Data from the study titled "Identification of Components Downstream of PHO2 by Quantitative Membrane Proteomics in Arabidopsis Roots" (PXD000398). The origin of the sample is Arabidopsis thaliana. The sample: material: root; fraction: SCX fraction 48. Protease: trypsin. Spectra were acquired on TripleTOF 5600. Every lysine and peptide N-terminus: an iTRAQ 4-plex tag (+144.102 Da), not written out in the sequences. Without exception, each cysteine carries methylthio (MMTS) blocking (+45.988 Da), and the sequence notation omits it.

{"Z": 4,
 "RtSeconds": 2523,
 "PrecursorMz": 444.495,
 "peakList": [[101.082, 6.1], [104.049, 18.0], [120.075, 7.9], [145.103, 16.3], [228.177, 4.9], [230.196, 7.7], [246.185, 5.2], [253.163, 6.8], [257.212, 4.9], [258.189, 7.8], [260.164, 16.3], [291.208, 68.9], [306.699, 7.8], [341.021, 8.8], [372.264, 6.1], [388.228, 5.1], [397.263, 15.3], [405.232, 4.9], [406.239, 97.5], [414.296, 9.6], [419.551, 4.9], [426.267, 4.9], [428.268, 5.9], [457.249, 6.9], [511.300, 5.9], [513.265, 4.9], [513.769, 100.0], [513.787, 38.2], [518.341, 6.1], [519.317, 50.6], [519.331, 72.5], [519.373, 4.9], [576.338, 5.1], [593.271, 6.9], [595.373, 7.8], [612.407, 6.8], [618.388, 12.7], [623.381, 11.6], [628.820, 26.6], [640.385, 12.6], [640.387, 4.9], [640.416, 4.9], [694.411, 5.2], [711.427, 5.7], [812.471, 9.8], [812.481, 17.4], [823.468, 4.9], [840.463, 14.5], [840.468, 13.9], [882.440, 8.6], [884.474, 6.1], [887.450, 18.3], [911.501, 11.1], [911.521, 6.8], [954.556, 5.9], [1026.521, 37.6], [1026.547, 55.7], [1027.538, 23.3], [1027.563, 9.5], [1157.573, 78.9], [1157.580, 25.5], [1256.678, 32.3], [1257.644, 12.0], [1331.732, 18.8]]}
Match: IRPEAEADMVLDK [0.99]
Modified residues: only the fixed ones | Chemical formula: C71[13C]6H131N19[15N]2O24S | Calculated monoisotopic mass: 1773.9539 Da | Matched intensity: 54% | Observed mass: 1773.951 Da | Order not fixed by the main ion series: P3-E4
Annotated peaks: 513.77 (b8(2+)) | 406.24 (y2) | 1157.57 (b9) | 519.33 (y3) | 291.21 (y1) | 1026.52 (b8) | 628.82 (b10(2+)) | 104.05 (immonium M) | 260.16 (y3(2+)) | 397.26 (b2-NH3) | 840.47 (b6) | 618.39 (y4) | 911.50 (b7) | 812.47 (a6) | 414.30 (b2) | 258.19 (b1) | 230.20 (a1) | 711.43 (b5) | 694.41 (b5-NH3) | 388.23 (y2-H2O) | 640.39 (b4)